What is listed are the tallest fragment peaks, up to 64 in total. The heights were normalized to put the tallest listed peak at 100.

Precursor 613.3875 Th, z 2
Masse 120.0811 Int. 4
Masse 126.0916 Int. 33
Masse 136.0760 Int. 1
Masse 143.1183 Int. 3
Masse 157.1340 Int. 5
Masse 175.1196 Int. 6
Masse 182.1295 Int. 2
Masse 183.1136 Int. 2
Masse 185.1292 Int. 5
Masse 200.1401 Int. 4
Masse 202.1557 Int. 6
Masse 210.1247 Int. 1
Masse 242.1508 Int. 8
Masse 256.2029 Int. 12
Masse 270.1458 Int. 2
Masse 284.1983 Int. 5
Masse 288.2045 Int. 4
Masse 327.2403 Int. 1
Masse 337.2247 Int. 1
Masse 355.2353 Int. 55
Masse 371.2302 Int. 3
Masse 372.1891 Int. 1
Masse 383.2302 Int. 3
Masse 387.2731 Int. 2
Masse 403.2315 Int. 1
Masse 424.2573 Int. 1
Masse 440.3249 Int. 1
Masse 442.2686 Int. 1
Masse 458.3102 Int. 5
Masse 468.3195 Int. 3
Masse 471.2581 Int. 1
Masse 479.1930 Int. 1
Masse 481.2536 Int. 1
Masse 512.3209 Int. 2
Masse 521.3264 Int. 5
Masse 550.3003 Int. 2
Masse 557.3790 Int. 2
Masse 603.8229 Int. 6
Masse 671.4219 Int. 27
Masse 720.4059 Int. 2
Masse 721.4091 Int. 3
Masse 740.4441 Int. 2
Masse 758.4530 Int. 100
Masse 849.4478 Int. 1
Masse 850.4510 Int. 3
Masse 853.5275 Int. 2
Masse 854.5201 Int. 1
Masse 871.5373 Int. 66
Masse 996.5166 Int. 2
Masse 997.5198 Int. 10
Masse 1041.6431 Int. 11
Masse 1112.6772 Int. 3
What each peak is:
Imm-K(ac)-NH3 126.0916
Imm-K(ac) 143.1183
a2 157.1340
y1 175.1196
b2 185.1292
internal AK(+42.01) 242.1508
internal K(+42.01)L-CO 256.2029
internal K(+42.01)L 284.1983
y2 288.2045
a3 327.2403
b3-H2O 337.2247
b3 355.2353
internal K(+42.01)LS 371.2302
y3 387.2731
a4 440.3249
internal AK(+42.01)LS 442.2686
y4 458.3102
b4 468.3195
y10-H2O++ 512.3209
y10++ 521.3264
y5 557.3790
y7 671.4219
y8-H2O 740.4441
y8 758.4530
y9-H2O 853.5275
y9-NH3 854.5201
y9 871.5373
y10 1041.6431
y11 1112.6772
Matches: {"LAK(+42.01)LSGGVAVIR": "99%"}
Formula: C55H100N16O15
Monoisotopic mass: 1224.7554 Da
Precursor error: +4.1 ppm
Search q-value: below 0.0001
Organism: Saccharomyces cerevisiae
Stretches of unproven order: none

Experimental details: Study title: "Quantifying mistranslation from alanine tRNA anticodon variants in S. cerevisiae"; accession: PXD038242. Organism of origin: Saccharomyces cerevisiae. Recorded for this sample: material: cells; medium: medium lacking leucine and uracil. Digestion was done with trypsin. MS2 spectra: HCD, acquired on Orbitrap Eclipse.